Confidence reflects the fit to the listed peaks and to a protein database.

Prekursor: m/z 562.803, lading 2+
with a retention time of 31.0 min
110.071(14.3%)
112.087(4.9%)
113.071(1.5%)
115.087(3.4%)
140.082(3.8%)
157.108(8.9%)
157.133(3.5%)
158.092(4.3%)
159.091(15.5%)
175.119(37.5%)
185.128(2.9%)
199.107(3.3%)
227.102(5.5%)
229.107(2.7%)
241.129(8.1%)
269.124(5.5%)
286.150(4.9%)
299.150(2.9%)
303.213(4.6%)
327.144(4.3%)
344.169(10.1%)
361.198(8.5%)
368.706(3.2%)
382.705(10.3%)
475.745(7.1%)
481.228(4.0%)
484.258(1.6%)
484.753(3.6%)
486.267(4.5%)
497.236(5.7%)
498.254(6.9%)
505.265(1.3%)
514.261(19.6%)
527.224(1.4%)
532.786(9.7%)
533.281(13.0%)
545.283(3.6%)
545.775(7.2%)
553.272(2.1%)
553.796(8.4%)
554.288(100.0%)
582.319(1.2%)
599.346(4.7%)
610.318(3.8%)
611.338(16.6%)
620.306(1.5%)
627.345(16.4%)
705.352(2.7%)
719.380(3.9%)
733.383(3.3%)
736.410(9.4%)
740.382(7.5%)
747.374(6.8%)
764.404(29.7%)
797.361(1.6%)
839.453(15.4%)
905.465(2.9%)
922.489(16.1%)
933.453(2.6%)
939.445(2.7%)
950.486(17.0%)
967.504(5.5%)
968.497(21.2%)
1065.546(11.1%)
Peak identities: 175.119: y(1) +R, 361.198: y(2) +W, 498.254: y(3) +H, 611.338: y(4) +L, 740.382: y(5) +E, 839.453: y(6) +V, 968.497: y(7) +E, 484.753: y(7)(2+), 286.150: b(2) +RE, 514.261: b(4) +VE, 627.345: b(5) +L, 764.404: b(6) +H, 382.705: b(6)(2+), 950.486: b(7) +W, 475.745: b(7)(2+), 157.108: y(1)-H2O, 158.092: y(1)-NH3, 344.169: y(2)-NH3, 481.228: y(3)-NH3, 269.124: b(2)-NH3, 497.236: b(4)-NH3, 610.318: b(5)-NH3, 747.374: b(6)-NH3, 933.453: b(7)-NH3, 486.267: a(4), 599.346: a(5), 736.410: a(6), 922.489: a(7), 553.796: p-H2O(2+), 554.288: p-NH3(2+), 110.071: H immonium, 112.087: R-NH3 immonium, 159.091: W immonium
ID: REVELHWR
Assignment confidence: near certain
Not ruled out: nothing close
Explained intensity: 78%
Bonds covered: 7 of 7
From protein: MAP kinase-activated protein kinase 2 (MAPKAPK2, P49137)
Position in protein: 103-110
Organism: Homo sapiens
Order not shown by the fragments: none

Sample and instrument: Source organism: Homo sapiens. Proteolysis: trypsin. The technique used to fragment the peptides was HCD.